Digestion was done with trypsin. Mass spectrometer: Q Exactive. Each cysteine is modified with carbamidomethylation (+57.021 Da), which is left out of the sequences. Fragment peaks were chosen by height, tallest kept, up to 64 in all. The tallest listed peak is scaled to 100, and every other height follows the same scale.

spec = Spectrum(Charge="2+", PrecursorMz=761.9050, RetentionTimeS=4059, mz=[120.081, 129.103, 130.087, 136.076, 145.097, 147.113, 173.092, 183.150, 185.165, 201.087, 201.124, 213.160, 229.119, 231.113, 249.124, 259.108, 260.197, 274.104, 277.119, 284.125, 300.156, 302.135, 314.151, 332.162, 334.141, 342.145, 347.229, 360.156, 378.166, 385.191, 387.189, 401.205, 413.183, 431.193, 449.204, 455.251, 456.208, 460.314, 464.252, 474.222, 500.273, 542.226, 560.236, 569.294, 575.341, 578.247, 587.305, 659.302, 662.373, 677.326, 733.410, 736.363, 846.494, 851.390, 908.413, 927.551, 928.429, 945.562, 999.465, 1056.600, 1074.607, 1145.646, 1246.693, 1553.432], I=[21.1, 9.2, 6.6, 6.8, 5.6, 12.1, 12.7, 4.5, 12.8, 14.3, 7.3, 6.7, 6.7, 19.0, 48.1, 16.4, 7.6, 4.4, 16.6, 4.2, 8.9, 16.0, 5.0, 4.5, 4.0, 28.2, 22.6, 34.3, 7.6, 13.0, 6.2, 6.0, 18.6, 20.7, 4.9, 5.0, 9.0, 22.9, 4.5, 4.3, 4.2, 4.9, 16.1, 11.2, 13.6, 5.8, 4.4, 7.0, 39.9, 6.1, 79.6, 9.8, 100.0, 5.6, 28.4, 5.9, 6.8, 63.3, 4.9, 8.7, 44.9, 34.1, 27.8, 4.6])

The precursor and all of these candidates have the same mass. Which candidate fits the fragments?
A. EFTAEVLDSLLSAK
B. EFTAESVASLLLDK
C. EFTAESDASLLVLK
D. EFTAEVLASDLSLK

Option D: EFTAEVLASDLSLK.

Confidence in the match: secure, 99%
What each peak is:
y8 846.494
y7 733.410
y9 945.562
a2 249.124
y10 1074.607
y6 662.373
b3-H2O 360.156
y11 1145.646
y12 1246.693
y4 460.314
y3 347.229
immonium F 120.081
b4-H2O 431.193
b2 277.119
b2-H2O 259.108
b5-H2O 560.236
int(TAE) 302.135
int(AE) 201.087
y5 575.341
int(VL-CO) 185.165
int(TA) 173.092
y1 147.113
y1-H2O 129.103
int(AEV) 300.156
y10-H2O 1056.600
b3 378.166
y2 260.197
int(LS) 201.124
b6-H2O 659.302
int(VL) 213.160
int(EV) 229.119
y1-NH3 130.087
int(LASD) 387.189
int(TAEV) 401.205
y9-H2O 927.551
b5 578.247
int(TA-CO) 145.097
b4 449.204
int(ASD) 274.104
int(TAE-H2O) 284.125